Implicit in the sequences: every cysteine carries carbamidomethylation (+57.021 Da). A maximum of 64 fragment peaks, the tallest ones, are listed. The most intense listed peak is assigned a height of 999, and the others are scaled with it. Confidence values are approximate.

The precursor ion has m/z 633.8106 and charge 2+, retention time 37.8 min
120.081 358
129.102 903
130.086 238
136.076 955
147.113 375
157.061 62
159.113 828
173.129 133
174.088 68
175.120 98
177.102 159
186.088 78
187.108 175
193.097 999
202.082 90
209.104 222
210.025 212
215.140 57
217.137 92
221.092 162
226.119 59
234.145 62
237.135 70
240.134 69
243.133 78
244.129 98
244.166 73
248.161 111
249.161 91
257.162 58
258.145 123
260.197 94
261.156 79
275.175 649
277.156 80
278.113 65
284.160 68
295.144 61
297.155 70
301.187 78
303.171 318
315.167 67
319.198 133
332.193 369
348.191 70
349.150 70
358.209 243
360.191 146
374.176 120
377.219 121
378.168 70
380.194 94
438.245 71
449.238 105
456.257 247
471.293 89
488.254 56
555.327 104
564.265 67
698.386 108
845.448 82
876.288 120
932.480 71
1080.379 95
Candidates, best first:
- GYNSFE[Methyl]VHATK | 90%
Mods: methylation on E6; Mass error: +2.0 ppm; Share of listed intensity explained: 46%; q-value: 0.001; Precursor neutral mass: 1265.607 Da; Order not fixed by the main ion series: G1-Y2
What each peak is: 120.081 immonium F | 129.102 y1-H2O | 130.086 y1-NH3 | 136.076 immonium Y | 147.113 y1 | 193.097 a2 | 221.092 b2 | 248.161 y2 | 301.187 y3-H2O | 319.198 y3 | 349.150 int NSF | 378.168 int SFE[Methyl] | 380.194 int E[Methyl]VH | 438.245 y4-H2O | 456.257 y4 | 555.327 y5 | 698.386 y6 | 845.448 y7 | 932.480 y8

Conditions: Source organism: Treponema denticola ATCC 35405. Sample conditions: strain: ATCC 35405. enzyme=trypsin. The measurements used Q Exactive as the mass spectrometer and HCD for fragmentation.